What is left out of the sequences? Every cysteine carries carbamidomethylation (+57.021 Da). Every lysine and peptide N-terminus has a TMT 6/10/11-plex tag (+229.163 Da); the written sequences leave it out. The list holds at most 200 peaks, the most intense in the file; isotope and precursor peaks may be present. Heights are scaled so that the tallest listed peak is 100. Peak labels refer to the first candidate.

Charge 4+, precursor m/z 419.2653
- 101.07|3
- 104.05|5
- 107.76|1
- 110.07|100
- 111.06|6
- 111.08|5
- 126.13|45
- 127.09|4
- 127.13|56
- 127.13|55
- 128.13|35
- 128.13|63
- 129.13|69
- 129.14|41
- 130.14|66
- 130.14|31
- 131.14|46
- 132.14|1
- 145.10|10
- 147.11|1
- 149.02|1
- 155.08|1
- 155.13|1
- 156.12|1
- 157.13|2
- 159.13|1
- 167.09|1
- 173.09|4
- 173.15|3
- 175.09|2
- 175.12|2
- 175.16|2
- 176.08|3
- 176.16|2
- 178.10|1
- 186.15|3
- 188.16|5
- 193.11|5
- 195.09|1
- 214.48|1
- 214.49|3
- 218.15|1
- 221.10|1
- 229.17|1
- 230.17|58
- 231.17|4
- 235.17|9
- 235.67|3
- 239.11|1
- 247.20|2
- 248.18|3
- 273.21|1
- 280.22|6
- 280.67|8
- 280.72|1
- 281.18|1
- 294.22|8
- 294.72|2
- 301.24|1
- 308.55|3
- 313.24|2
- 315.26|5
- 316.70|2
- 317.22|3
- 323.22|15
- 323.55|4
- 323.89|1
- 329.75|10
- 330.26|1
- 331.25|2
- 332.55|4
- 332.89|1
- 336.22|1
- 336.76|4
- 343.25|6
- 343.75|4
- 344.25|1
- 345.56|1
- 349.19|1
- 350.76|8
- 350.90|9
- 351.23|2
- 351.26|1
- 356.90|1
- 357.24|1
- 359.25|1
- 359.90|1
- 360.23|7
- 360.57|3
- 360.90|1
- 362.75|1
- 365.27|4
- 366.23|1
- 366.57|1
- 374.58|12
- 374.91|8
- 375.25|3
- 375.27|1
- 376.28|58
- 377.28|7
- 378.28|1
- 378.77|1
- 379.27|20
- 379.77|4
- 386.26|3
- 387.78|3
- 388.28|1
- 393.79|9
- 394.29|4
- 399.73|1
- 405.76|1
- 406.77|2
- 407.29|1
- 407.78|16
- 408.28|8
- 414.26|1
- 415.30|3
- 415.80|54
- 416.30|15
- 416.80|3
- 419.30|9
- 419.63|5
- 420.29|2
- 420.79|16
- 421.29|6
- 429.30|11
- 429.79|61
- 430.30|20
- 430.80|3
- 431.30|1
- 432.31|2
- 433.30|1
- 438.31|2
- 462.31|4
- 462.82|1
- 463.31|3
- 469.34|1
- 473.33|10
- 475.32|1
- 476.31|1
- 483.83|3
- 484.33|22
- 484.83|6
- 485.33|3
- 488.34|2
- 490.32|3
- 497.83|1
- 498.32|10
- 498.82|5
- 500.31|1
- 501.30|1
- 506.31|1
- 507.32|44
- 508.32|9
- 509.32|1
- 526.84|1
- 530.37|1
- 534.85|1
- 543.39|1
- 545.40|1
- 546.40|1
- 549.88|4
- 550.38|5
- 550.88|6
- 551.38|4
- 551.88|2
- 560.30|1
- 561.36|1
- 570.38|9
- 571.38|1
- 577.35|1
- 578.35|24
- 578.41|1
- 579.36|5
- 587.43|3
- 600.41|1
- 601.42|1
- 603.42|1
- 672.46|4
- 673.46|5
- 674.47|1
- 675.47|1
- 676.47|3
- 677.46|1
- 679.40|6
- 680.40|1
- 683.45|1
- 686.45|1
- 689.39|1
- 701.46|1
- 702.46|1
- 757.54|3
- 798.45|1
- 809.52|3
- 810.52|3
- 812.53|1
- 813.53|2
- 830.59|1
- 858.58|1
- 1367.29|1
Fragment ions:
104.05 M immonium
110.07 H immonium
111.08 H immonium iso1
126.13 reporter ion
127.13 reporter ion
127.13 reporter ion
128.13 reporter ion
128.13 reporter ion
129.13 reporter ion
129.14 reporter ion
130.14 reporter ion
130.14 reporter ion
131.14 reporter ion
132.14 reporter ion iso1
145.10 int. TA-CO
155.08 int. TA-H2O
173.09 int. TA
221.10 int. TH-H2O
230.17 cleaved tag
231.17 cleaved tag iso1
239.11 int. TH
315.26 a1
332.55 b5+++
332.89 b5+++ iso1
343.25 b1
344.25 b1 iso1
350.76 b2++
351.26 b2++ iso1
359.25 y1-NH3
366.23 b6+++
366.57 b6+++ iso1
376.28 y1
377.28 y1 iso1
378.28 y1 iso2
379.27 b3++
379.77 b3++ iso1
399.73 y5-H2O++
429.79 b4++
430.30 b4++ iso1
430.80 b4++ iso2
498.32 b5++
498.82 b5++ iso1
507.32 y2
508.32 y2 iso1
578.35 y3
579.36 y3 iso1
679.40 y4
680.40 y4 iso1
757.54 b3
798.45 y5-H2O
830.59 a4
858.58 b4
Shortlist:
1. IKGTHTAMK (prob. 0.99)
Theoretical neutral mass: 1673.0267 Da
Precursor error: +3.2 ppm
Explained intensity: 66%
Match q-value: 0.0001
Protein's organism: Mus musculus
Observed mass: 1673.032 Da
Residues the ladder does not order: none

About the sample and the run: The sample was taken from Mus musculus. Experimental condition: material: skeletal muscle. Proteins were cut into peptides with trypsin. The data come from Q Exactive HF.